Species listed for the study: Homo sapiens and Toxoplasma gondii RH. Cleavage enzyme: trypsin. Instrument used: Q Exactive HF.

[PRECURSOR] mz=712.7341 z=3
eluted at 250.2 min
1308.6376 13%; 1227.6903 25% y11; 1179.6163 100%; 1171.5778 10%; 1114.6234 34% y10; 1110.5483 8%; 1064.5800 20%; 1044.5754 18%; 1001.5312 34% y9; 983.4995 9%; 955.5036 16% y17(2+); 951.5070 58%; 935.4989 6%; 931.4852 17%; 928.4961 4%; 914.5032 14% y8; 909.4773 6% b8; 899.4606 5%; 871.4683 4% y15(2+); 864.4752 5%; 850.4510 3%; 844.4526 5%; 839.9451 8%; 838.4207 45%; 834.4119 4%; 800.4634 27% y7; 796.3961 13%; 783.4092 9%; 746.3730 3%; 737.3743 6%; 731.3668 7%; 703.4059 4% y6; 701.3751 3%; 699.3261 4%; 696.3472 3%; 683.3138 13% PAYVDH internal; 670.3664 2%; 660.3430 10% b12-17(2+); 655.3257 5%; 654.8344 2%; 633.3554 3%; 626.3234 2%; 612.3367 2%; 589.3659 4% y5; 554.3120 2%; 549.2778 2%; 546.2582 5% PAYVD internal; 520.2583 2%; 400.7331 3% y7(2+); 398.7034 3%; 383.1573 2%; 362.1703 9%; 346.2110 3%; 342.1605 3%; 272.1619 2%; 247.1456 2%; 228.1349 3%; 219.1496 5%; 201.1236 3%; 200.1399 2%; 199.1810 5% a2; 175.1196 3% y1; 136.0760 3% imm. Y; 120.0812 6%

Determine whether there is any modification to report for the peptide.
Nope.

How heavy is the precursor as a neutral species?
Multiplying (m/z − 1.00728) by 3 gives a neutral mass of 2135.180 Da.

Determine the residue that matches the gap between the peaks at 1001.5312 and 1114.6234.
Taking the difference yields 113.0922, in agreement with leucine or isoleucine (L/I), residue mass 113.0841.

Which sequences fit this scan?
  ILPAYVDHLLSNPNSLLTR 99%
Likely interfering peptide: FVDILTNWYVR (2+, m/z 713.38): b2 247.15, b3 362.17, y5 737.37, y6 838.42, y7 951.51, y8 1064.58, y9 1179.62